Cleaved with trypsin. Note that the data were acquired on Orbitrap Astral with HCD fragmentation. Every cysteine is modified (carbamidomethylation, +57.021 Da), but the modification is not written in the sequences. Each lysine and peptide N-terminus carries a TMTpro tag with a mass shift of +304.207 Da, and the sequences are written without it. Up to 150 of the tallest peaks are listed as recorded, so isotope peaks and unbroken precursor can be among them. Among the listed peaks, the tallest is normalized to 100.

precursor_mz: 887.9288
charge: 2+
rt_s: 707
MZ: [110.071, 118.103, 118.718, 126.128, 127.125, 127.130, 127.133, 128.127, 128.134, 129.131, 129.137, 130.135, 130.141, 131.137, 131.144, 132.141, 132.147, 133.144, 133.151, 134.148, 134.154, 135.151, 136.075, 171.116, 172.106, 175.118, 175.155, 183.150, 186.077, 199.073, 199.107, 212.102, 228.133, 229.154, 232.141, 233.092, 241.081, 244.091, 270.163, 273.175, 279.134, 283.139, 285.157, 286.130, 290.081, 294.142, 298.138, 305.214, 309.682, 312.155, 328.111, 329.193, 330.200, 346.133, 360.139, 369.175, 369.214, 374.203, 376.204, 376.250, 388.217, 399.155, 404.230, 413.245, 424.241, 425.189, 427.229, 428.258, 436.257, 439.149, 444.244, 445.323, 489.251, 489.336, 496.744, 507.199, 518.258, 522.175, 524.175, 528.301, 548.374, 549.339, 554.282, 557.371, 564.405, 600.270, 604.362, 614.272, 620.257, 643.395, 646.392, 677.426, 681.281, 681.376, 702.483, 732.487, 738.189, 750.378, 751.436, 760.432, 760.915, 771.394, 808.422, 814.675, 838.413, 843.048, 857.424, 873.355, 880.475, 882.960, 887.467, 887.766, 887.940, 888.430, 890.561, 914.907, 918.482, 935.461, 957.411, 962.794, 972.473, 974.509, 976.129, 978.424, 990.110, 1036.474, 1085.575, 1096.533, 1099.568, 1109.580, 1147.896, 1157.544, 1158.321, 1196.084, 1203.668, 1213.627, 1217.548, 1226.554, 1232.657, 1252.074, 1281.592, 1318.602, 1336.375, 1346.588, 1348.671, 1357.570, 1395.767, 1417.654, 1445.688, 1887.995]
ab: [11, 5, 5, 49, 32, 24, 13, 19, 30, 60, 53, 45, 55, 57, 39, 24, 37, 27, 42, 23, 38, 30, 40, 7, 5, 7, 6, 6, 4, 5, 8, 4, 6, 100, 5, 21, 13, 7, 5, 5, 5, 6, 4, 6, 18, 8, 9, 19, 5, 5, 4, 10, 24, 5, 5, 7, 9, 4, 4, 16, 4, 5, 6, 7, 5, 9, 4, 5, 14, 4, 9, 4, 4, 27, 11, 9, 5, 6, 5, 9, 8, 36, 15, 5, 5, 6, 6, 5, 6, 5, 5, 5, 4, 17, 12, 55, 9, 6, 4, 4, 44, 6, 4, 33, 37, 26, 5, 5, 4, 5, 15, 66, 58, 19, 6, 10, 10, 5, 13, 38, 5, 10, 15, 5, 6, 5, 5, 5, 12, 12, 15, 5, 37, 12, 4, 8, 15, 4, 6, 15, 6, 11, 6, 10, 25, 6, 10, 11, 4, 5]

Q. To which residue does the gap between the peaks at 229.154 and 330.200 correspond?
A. The gap is 101.046, which matches threonine (T), residue mass 101.048.

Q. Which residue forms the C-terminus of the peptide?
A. The residue is leucine or isoleucine (L/I).

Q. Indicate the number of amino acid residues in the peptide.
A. 12 residues.

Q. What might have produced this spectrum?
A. MICEYSEEVTPI (0.99)

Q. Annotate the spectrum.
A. 126.128 [reporter ion]; 127.125 [reporter ion]; 127.130 [reporter ion]; 127.133 [reporter ion]; 128.127 [reporter ion]; 128.134 [reporter ion]; 129.131 [reporter ion]; 129.137 [reporter ion]; 130.135 [reporter ion]; 130.141 [reporter ion]; 131.137 [reporter ion]; 131.144 [reporter ion]; 132.141 [reporter ion]; 132.147 [reporter ion]; 133.144 [reporter ion]; 133.151 [reporter ion]; 134.148 [reporter ion]; 134.154 [reporter ion]; 135.151 [reporter ion]; 136.075 [imm. Y]; 229.154 [y2+]; 305.214 [cleaved tag]; 330.200 [y3+]; 436.257 [b1+]; 549.339 [b2+]; 681.376 [a3+]; 838.413 [b4+]; 1217.548 [b7+]; 1318.602 [a8+]; 1346.588 [b8+]